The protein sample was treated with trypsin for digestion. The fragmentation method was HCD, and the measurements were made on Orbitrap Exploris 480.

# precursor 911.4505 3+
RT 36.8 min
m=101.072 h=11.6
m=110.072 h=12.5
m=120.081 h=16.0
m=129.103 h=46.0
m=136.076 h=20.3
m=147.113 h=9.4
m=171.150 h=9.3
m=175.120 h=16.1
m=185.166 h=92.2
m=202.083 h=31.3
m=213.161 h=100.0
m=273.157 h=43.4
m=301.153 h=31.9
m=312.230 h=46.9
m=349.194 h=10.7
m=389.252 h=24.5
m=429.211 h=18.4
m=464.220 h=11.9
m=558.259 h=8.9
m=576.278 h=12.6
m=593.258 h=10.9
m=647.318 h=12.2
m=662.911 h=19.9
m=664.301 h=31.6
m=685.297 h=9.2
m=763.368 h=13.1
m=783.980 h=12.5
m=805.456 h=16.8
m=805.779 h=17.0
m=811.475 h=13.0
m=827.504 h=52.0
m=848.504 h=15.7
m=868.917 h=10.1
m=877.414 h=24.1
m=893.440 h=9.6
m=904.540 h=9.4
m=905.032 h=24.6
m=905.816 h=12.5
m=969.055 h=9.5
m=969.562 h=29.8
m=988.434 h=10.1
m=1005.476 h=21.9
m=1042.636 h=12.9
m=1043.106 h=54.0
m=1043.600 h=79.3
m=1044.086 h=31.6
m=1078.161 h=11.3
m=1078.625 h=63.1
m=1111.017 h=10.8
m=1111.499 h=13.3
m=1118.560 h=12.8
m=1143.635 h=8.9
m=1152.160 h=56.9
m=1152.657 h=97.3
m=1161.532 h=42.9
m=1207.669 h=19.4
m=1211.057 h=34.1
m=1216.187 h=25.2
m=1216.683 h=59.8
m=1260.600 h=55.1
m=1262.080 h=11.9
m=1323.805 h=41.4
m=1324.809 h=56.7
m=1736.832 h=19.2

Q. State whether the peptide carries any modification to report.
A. No modification to report.

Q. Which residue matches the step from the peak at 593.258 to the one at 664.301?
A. For a gap of 71.043, the match is alanine (A), with residue mass 71.037.

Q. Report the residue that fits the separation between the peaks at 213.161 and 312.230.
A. Observed difference: 99.069. Matching residue: valine (V). Residue mass: 99.068.

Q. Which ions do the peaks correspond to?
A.
| m/z | ion |
|---|---|
| 147.113 | y1 +K |
| 349.194 | y3 +MA |
| 464.220 | y4 +D |
| 593.258 | y5 +E |
| 664.301 | y6 +A |
| 763.368 | y7 +V |
| 877.414 | y8 +N |
| 1005.476 | y9 +Q |
| 1118.560 | y10 +L |
| 1736.832 | y16 |
| 868.917 | y16(2+) |
| 1111.017 | y20(2+) |
| 1161.532 | y21(2+) +T |
| 1211.057 | y22(2+) +V |
| 1260.600 | y23(2+) +V |
| 213.161 | b2 +VI |
| 312.230 | b3 +V |
| 129.103 | y1-H2O |
| 988.434 | y9-NH3 |
| 185.166 | a2 |
| 101.072 | immonium Q |
| 110.072 | immonium H |
| 136.076 | immonium Y |

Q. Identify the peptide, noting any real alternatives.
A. VIVVTEMSHPGATEYLQNVAEDMAK (prob. 0.99)
Probably mixed in: SGGVQFAFELENKPGTLKPIIDTLR, charge 3, m/z 910.84; its peaks: y1 175.120, b3 202.083, b4 301.153, y3 389.252, b5 429.211, b6 576.278, b7 647.318, y7 827.504, y12 1323.805